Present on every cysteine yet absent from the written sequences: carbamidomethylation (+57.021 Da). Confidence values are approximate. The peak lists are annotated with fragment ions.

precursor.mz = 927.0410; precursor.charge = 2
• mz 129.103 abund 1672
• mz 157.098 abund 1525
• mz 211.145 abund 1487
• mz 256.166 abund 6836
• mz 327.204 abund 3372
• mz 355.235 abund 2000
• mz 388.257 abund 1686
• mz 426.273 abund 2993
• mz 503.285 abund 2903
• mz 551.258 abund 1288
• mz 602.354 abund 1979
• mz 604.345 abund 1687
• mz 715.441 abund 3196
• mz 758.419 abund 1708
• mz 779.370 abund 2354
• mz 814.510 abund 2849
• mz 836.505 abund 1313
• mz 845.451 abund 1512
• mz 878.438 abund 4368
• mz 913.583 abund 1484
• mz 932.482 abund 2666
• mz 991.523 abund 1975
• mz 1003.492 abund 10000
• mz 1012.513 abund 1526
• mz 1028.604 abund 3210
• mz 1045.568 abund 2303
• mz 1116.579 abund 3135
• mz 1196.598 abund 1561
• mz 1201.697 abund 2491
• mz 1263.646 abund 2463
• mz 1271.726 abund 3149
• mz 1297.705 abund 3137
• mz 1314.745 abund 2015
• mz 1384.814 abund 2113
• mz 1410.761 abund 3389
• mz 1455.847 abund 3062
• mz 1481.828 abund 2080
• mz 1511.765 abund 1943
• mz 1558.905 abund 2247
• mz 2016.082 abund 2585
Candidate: none found
Neutral mass: 1852.067 Da

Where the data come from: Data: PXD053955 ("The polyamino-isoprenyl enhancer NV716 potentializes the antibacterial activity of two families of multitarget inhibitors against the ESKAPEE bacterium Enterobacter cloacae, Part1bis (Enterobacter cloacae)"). Species: Enterobacter cloacae. The study tests whether the membrane-permeabilizing enhancer NV716 lets oxadiazolone (OX) and cyclipostin/cyclophostin (CyC) inhibitors act on Enterobacter cloacae. It identifies their protein targets by click-chemistry activity-based protein profiling. Cultures were treated with alkyne probes iBPyneOX or CyC32yne plus NV716, or DMSO plus NV716 as the control. Biotin-clicked proteins were enriched on streptavidin and compared by label-free quantification. Experimental condition: strain: ATCC 23355; material: cell lysate; extract: streptavidin enrichment of click-labelled proteins. Digestion protease: trypsin. The data come from Q Exactive Plus. Where isotope peaks gave a fragment's charge, it was converted to its singly charged m/z.